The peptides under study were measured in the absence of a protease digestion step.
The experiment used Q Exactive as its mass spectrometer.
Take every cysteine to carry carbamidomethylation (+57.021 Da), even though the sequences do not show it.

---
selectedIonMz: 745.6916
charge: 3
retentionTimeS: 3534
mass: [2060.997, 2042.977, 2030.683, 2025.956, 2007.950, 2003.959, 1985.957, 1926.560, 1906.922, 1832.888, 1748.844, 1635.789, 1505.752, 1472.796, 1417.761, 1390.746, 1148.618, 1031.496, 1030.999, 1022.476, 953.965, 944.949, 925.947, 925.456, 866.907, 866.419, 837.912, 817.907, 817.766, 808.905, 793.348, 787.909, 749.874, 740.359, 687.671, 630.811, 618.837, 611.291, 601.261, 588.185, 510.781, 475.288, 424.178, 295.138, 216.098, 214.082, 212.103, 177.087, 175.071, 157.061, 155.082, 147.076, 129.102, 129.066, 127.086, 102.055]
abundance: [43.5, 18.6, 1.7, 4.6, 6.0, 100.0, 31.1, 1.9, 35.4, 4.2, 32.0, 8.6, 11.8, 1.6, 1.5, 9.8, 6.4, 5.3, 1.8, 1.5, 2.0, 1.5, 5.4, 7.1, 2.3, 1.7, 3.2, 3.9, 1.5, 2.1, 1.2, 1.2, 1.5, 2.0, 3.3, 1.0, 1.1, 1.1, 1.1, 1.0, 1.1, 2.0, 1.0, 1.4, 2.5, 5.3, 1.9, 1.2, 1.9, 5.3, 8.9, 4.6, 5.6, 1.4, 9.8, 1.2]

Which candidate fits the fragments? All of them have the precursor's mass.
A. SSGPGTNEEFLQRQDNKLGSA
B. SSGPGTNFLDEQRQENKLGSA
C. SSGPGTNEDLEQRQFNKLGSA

C; SSGPGTNEDLEQRQFNKLGSA.

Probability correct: 0.99
Annotated peaks: {"y(2)": 177.087, "y(5)": 475.288, "y(9) 2+": 510.781, "y(10)": 1148.618, "y(12)": 1390.746, "y(13)": 1505.752, "y(14) 2+": 817.907, "y(15)": 1748.844, "y(16) 2+": 925.456, "y(17)": 1906.922, "y(17) 2+": 953.965, "y(18)": 2003.959, "y(19)": 2060.997, "y(19) 2+": 1030.999, "y(19) 3+": 687.671, "b(2)": 175.071, "b(7)": 601.261, "b(17) 2+": 944.949, "y(3)-H2O": 216.098, "y(11)-NH3 2+": 630.811, "y(14)-H2O 2+": 808.905, "y(15)-NH3 2+": 866.419, "y(16)-NH3": 1832.888, "y(18)-H2O": 1985.957, "y(19)-H2O": 2042.977, "y(19)-NH3 2+": 1022.476, "b(2)-H2O": 157.061, "b(3)-H2O": 214.082, "a(2)": 147.076, "GP-CO internal": 127.086, "GP internal": 155.082, "GPG internal": 212.103, "imm(E)": 102.055}